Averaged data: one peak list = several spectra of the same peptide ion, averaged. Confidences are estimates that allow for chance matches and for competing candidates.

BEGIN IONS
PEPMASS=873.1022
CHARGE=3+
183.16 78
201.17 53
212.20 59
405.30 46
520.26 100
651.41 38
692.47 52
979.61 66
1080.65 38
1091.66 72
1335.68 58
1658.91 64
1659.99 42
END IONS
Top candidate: M(+15.99)KEDPTLKPILDEIESGGPAAMMK
Conf.: weak
Fragment annotation: 405.30 b3, 520.26 b4, 1091.66 y11, 1335.68 y13, 1658.91 y16, 1659.99 y16 isotope

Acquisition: The analysed material came from Zea mays. Fragmentation type: HCD. MS2 resolution: low (0.5 m/z tolerance).